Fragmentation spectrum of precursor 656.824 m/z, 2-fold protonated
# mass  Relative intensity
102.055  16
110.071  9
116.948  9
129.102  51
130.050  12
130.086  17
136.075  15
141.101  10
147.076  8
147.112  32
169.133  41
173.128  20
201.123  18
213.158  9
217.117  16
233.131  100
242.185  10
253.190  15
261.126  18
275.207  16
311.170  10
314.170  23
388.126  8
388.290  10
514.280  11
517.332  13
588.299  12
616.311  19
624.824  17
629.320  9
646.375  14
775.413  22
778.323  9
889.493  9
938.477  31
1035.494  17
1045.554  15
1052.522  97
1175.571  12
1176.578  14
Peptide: M[Oxidation]INYEEELKK
Est. probability: 99%
PTMs: oxidation on M1
Share of listed intensity explained: 62%
Cleavages seen: 8 of 9
Source protein: Uncharacterized protein (BLCOC_09320, A0ABZ0U5V3)
Location: 1-10
Measured neutral mass: 1311.633 Da
Annotated peaks:
102.055 → imm E
129.102 → y1-18
130.086 → y1-17
136.075 → imm Y
147.112 → y1
233.131 → a2
242.185 → internal LK
261.126 → b2
275.207 → y2
311.170 → b3-64
388.290 → y3
517.332 → y4
624.824 → precursor-64^2+
646.375 → y5
775.413 → y6
938.477 → y7
1035.494 → y8-17
1052.522 → y8

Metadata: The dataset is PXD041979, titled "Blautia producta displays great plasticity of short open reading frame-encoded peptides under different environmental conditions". Sample species: Blautia producta ATCC 27340 = DSM 2950. Sample conditions: strain: DSM 2950; genome: CP039126; material: cells; time: exponential phase; medium: YCFA; extract: low-molecular-weight fraction, basic depletion (ACN/TEAB). Protease for the digest: trypsin. The fragmentation method was HCD.